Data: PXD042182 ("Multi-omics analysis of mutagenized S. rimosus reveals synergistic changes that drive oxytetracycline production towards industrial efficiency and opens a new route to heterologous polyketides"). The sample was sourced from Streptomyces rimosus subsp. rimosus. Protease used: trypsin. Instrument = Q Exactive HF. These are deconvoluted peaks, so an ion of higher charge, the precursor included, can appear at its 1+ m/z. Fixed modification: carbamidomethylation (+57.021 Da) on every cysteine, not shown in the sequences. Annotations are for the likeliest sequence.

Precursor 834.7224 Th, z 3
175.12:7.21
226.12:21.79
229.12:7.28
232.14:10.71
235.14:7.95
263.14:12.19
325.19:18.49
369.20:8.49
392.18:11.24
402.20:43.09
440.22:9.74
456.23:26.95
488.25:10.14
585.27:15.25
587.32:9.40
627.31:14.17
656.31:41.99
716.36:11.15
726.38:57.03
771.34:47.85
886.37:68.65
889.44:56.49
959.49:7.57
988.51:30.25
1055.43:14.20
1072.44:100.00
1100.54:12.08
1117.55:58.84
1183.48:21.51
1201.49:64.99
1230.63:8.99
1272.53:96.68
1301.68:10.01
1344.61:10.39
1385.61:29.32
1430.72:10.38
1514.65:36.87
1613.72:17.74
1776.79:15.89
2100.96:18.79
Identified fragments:
1072.44 → y9
1272.53 → y11
886.37 → y8
1201.49 → y10
1117.55 → b10
726.38 → b7
889.44 → b8
771.34 → y7
402.20 → b4
656.31 → y6
1514.65 → y13
988.51 → b9
1385.61 → y12
456.23 → y4
226.12 → int PQ
1183.48 → y10-H2O
2100.96 → y18
325.19 → int PQV
1613.72 → y14
1776.79 → y15
585.27 → y5
1055.43 → y9-NH3
627.31 → b6
263.14 → int VY
392.18 → int YVE
716.36 → int PQVYVE
232.14 → y2
1430.72 → b13
488.25 → int PQVY
1301.68 → b12
440.22 → int DPQV
587.32 → int PQVYV
1230.63 → b11
369.20 → y3
235.14 → int VY-CO
229.12 → int VE
175.12 → y1
Best hit: SAKDPQVYVEIAEWDDAESHGR
Reliability: firm, 99%
PTMs: none
Precursor error: -0.2 ppm
Share of listed intensity explained: 97%
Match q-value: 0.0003
Protein's organism: Streptomyces rimosus
Order not fixed by the main ion series: S1-D4, P5-Q6